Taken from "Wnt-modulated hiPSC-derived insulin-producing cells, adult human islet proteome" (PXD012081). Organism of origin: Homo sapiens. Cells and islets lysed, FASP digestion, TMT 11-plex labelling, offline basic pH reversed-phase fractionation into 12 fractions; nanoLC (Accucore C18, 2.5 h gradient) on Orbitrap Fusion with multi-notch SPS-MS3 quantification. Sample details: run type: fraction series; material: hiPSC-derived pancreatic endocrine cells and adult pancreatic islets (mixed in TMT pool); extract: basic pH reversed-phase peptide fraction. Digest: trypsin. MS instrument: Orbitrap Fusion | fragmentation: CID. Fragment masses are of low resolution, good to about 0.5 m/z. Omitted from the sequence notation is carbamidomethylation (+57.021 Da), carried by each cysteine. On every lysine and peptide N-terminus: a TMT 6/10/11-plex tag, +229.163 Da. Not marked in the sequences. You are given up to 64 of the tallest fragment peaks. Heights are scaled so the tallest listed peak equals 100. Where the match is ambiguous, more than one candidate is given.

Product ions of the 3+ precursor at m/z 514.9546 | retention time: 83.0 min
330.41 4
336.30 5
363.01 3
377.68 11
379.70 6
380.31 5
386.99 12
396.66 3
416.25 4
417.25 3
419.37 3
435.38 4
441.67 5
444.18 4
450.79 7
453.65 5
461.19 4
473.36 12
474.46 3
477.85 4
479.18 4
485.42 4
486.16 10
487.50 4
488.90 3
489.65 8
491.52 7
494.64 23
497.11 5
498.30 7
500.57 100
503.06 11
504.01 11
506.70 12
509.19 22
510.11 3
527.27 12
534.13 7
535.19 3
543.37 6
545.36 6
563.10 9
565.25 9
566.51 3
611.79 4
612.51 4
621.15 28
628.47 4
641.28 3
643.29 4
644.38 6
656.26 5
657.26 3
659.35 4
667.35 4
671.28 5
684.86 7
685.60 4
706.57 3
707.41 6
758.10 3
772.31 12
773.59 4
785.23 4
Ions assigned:
y5: 671.28
y8²⁺ +LES: 500.57
b3 +LTV: 543.37
b8²⁺: 563.10
prec-H2O³⁺: 509.19
Assignment: LTVLESHDMLR
Confidence: high
Close rivals: none found
PTMs: only the fixed ones
Precursor mass error: -1.2 ppm
Share of listed intensity explained: 28%
Cleavages seen: 3 of 10
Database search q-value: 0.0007
Taxon: Homo sapiens
Stretches of unproven order: L1-V3, L4-S6, H7-D8, M9-R11